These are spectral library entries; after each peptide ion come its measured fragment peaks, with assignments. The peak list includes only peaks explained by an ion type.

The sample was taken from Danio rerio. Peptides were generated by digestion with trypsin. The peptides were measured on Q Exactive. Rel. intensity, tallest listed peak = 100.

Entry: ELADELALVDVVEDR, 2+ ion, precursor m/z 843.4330
x 159.076 | ab 5 | ann internal AD-CO
x 175.119 | ab 39 | ann y1
x 185.128 | ab 7 | ann internal LA
x 187.071 | ab 18 | ann internal AD
x 215.138 | ab 63 | ann a2
x 225.123 | ab 13 | ann b2-H2O
x 243.133 | ab 39 | ann b2
x 245.076 | ab 31 | ann internal DE
x 273.119 | ab 4 | ann y2-NH3
x 290.145 | ab 23 | ann y2
x 296.161 | ab 15 | ann b3-H2O
x 300.155 | ab 8 | ann internal LAD
x 314.170 | ab 19 | ann b3
x 316.113 | ab 23 | ann internal ADE
x 358.160 | ab 15 | ann internal DEL
x 411.186 | ab 26 | ann b4-H2O
x 419.185 | ab 10 | ann y3
x 429.197 | ab 26 | ann b4
x 518.255 | ab 16 | ann y4
x 530.246 | ab 7 | ann a5
x 540.229 | ab 22 | ann b5-H2O
x 558.239 | ab 13 | ann b5
x 617.323 | ab 47 | ann y5
x 653.308 | ab 11 | ann b6-H2O
x 671.321 | ab 9 | ann b6
x 724.345 | ab 6 | ann b7-H2O
x 732.350 | ab 50 | ann y6
x 742.357 | ab 8 | ann b7
x 831.418 | ab 61 | ann y7
x 944.503 | ab 71 | ann y8
x 1015.539 | ab 100 | ann y9
x 1128.623 | ab 43 | ann y10
x 1257.664 | ab 15 | ann y11
x 1372.694 | ab 23 | ann y12
x 1443.730 | ab 21 | ann y13
Estimated confidence: very high, 99%

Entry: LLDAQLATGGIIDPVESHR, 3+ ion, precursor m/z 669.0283
x 175.119 | ab 14 | ann y1
x 199.180 | ab 29 | ann a2
x 212.103 | ab 4 | ann internal ATG-H2O
x 216.097 | ab 6 | ann internal TGG
x 227.175 | ab 11 | ann b2
x 228.134 | ab 100 | ann internal GGI
x 230.115 | ab 4 | ann internal ATG
x 287.134 | ab 4 | ann internal ATGG
x 300.155 | ab 5 | ann internal LDA
x 313.186 | ab 6 | ann internal AQL
x 315.129 | ab 9 | ann internal DAQ
x 329.183 | ab 4 | ann internal TGGI
x 341.217 | ab 52 | ann internal GGII
x 342.198 | ab 8 | ann b3
x 362.689 | ab 9 | ann y6++
x 399.211 | ab 9 | ann y3
x 428.212 | ab 7 | ann internal LDAQ
x 528.251 | ab 11 | ann y4
x 541.297 | ab 5 | ann b5
x 627.316 | ab 6 | ann y5
x 724.370 | ab 64 | ann y6
x 839.393 | ab 18 | ann y7
x 952.487 | ab 13 | ann y8
x 1122.585 | ab 4 | ann y10
x 1179.609 | ab 8 | ann y11
x 1280.646 | ab 6 | ann y12
Estimated confidence: very high, 99%